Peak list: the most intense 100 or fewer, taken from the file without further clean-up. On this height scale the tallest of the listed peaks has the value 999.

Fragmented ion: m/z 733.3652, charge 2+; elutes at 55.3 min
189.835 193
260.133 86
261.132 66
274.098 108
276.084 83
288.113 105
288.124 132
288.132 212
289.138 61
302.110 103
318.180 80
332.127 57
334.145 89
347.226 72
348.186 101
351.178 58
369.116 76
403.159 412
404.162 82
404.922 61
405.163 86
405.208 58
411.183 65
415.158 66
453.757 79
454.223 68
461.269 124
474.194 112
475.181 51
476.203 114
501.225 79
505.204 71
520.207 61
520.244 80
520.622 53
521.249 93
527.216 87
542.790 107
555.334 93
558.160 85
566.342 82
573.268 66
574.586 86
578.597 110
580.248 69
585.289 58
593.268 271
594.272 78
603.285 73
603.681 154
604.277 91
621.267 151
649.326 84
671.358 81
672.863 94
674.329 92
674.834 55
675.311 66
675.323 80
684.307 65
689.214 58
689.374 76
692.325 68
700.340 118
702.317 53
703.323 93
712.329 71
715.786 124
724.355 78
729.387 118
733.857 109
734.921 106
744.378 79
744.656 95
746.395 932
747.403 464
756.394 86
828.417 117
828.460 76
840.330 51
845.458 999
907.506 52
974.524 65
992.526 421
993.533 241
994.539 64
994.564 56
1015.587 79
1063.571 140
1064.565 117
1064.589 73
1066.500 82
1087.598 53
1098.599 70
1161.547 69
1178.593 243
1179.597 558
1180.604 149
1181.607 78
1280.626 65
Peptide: TWDAFVGLDNTVK (almost certain)
Elemental formula: C67H100N16O21 | Monoisotopic mass: 1464.7249 Da | Bond coverage: 8 of 12 | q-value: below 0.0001 | Measured neutral mass: 1464.716 Da
Ion assignments:
* 347.226 = y3
* 461.269 = y4
* 689.374 = y6
* 746.395 = y7
* 845.458 = y8
* 992.526 = y9
* 1063.571 = y10
* 1178.593 = y11
* 288.132 = b2
* 403.159 = b3
* 474.194 = b4
* 621.267 = b5
* 671.358 = y6-H2O
* 729.387 = y7-NH3
* 974.524 = y9-H2O
* 1161.547 = y11-NH3
* 674.329 = y12-NH3^2
* 702.317 = b6-H2O
* 260.133 = a2
* 593.268 = a5
* 724.355 = precursor-H2O^2
* 318.180 = int. AFV
* 289.138 = b2 13C
* 404.162 = b3 13C
* 594.272 = a5 13C
* 674.834 = y12-NH3^2 13C
* 747.403 = y7 13C
* 993.533 = y9 13C
* 994.539 = y9 13C2

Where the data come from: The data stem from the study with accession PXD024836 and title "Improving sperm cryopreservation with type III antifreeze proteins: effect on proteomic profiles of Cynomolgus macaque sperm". Experimental condition: organism: Macaca fascicularis; material: sperm. The proteins were cleaved with trypsin. Instrument: timsTOF Pro.